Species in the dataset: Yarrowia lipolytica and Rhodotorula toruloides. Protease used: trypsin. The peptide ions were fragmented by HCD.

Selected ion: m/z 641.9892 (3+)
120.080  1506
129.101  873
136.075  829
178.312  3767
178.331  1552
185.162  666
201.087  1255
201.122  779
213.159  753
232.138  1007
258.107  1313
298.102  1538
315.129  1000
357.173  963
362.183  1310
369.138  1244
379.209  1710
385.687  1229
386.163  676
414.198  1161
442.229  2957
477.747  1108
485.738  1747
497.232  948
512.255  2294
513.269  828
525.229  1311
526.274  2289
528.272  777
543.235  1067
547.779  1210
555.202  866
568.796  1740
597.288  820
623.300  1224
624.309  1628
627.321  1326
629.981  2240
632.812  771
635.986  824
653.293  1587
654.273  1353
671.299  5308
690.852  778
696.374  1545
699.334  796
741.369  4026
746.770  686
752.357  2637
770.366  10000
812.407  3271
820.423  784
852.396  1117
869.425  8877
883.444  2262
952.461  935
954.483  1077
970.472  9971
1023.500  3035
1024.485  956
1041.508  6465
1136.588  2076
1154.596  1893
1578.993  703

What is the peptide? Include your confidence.
- QGEAEGVVIATGANTFFGR 0.99

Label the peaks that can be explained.
y2 = 232.14, y3 = 379.21, y4 = 526.27, y5 = 627.32, y6 = 741.37, y7 = 812.41, y8 = 869.43, y9 = 970.47, y9^2 = 485.74, y10 = 1041.51, y11 = 1154.60, b3 = 315.13, b4 = 386.16, b7 = 671.30, b8 = 770.37, b9 = 883.44, b10 = 954.48, y3-17 = 362.18, y8-17 = 852.40, y9-18 = 952.46, y10-18 = 1023.50, y10-17 = 1024.49, y10-18^2 = 512.26, y11-18 = 1136.59, y11-18^2 = 568.80, y14-18^2 = 696.37, b3-17 = 298.10, b4-17 = 369.14, b6-17 = 555.20, b7-18 = 653.29, b7-17 = 654.27, b8-18 = 752.36, precursor-18^3 = 635.99, int. EA = 201.09, int. VI = 213.16, int. GEA = 258.11, int. AEGV = 357.17, imm F = 120.08

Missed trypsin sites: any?
Missed sites: 0.